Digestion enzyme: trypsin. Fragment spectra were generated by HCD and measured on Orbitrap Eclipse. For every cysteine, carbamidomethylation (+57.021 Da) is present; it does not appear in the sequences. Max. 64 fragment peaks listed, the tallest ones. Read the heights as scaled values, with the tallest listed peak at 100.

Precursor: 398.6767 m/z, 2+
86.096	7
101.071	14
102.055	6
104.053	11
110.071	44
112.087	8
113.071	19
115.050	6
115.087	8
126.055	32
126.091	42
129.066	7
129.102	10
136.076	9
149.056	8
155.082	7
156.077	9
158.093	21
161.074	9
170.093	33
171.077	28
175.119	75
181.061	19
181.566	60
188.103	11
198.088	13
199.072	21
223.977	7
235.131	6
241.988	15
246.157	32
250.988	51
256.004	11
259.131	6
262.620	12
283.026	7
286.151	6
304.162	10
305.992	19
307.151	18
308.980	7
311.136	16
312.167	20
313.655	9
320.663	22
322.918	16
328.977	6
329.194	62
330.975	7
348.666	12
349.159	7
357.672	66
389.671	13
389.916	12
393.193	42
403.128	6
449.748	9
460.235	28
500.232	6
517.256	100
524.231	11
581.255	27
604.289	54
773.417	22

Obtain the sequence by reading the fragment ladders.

The precursor sits at m/z 398.6767 with charge 2+, so the neutral mass is 795.339 Da.

For the y series, read from the C-terminus and start from water plus a proton (19.018):
y1 175.119: +156.101 = R
y2 246.157: +71.038 = A
y3 393.193: +147.036 = M(+15.99)
y4 524.231: +131.038 = M
y5 581.255: +57.024 = G
Whole peptide (MH+) minus the last y ion: 215.09 = possibly N + T, or Q + S (order not shown)

Sequence with mass gaps: <215.09>GMM[+15.9949]AR.

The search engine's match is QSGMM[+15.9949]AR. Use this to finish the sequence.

215.09 Da is QS, whose residues add up to 215.091.
The peptide's calculated mass is 795.337 Da.

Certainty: 0.85
Other possibilities: QSGM[+15.9949]MAR (0.15)
Peak labels for the leading candidate: 101.07 = a1, 104.05 = immonium M, 112.09 = immonium R-NH3, 158.09 = y1-NH3, 175.12 = y1, 188.10 = a2, 198.09 = b2-H2O, 199.07 = b2-NH3, 246.16 = y2, 262.62 = y4++, 329.19 = y3-CH4SO, 389.67 = precursor-H2O++, 393.19 = y3, 460.24 = y4-CH4SO, 517.26 = y5-CH4SO, 524.23 = y4, 581.26 = y5, 604.29 = y6-CH4SO